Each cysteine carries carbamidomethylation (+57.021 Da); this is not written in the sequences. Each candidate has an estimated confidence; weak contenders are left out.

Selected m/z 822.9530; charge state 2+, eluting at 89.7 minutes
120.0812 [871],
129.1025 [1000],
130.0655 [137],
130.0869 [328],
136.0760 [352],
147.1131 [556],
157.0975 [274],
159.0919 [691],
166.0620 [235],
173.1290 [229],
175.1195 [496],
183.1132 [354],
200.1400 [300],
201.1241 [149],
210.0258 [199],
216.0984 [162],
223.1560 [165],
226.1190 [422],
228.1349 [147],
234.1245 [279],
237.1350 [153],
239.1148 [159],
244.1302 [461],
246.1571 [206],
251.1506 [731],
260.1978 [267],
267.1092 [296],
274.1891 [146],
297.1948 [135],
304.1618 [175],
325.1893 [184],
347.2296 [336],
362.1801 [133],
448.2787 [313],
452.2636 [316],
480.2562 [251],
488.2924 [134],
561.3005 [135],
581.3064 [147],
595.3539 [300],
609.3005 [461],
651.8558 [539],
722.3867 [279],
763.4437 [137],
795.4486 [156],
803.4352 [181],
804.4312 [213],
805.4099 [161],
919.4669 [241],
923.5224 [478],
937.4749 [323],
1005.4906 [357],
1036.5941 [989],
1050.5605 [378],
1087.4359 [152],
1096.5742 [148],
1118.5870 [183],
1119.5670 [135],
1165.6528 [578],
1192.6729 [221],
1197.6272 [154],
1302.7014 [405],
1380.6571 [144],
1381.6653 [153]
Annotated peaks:
ion	m/z
y1	147.1131
y2	260.1978
y3	347.2296
y4	448.2787
y5	595.3539
y8	923.5224
y9	1036.5941
y10	1165.6528
y11	1302.7014
y11 2+	651.8558
b2	157.0975
b3	244.1302
b5	480.2562
b6	609.3005
b7	722.3867
b9	937.4749
b10	1050.5605
b11	1197.6272
y1-NH3	130.0869
b3-H2O	226.1190
b4-H2O	325.1893
b9-H2O	919.4669
a2	129.1025
a5	452.2636
a6	581.3064
IS-CO internal	173.1290
IS-H2O internal	183.1132
IS internal	201.1241
SQ internal	216.0984
VH internal	237.1350
HE-CO internal	239.1148
HE internal	267.1092
imm F	120.0812
Candidate sequences:
#1 GVSVHEISQIFTSIK	0.99
Molecular formula: C74H121N19O23
Monoisotopic mass: 1643.8883 Da
Error: +1.9 ppm
Matched intensity: 63%
Cleavages seen: 12 of 14
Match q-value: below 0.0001
Protein match: fructose-bisphosphatase (BN1205_043910, B6KIC4)
Organism: Toxoplasma gondii
Measured neutral mass: 1643.891 Da
Residues the ladder does not order: G1-V2, S8-Q9

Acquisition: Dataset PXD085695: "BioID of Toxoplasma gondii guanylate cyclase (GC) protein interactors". Sample source (organism): Toxoplasma gondii RH. Experimental condition: strain: RH; material: tachyzoites (purified from human foreskin fibroblasts); treatment: biotin 160 µM; time: 18 h; medium: D10 medium on human foreskin fibroblasts; extract: streptavidin pull-down of biotinylated proteins, on-bead trypsin digest. The proteins underwent trypsin digestion. For these measurements the instrument was Q Exactive.